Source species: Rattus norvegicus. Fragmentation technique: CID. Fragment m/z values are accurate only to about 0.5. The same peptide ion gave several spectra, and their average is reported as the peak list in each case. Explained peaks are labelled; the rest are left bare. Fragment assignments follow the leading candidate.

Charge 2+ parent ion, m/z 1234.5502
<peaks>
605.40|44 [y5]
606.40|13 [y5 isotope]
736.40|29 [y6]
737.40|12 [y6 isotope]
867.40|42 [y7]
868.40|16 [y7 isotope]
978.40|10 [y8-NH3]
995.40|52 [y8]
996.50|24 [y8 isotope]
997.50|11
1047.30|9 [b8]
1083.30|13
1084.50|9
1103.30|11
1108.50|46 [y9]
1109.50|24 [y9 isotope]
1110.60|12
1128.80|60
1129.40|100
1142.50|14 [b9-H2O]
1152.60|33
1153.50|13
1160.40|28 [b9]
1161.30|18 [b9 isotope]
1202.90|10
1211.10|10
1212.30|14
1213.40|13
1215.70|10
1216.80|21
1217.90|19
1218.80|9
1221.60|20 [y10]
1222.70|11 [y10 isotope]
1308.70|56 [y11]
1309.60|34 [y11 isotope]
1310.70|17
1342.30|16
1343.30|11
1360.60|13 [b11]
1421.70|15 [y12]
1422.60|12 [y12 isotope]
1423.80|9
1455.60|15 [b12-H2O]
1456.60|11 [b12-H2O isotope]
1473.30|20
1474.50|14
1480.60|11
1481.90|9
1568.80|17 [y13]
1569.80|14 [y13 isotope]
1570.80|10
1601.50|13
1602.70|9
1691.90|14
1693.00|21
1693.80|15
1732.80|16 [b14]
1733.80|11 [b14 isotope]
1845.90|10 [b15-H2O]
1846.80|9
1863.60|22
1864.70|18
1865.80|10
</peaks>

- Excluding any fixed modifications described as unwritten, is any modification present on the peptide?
  None.

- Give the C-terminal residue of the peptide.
  That is arginine (R).

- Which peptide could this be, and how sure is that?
  1) FDYEDTEFLSLLQMMGQMNR | confident, 99%

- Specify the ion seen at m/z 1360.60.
  You are looking at b11 at m/z 1360.60, which corresponds to the first 11 residues (FDYEDTEFLSL), charge 1+.

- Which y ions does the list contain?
  y5, y6, y7, y8, y9, y10, y11, y12 and y13.

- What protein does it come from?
  Cytochrome P450 2A1 (Cyp2a1, P11711), residues 190 to 209.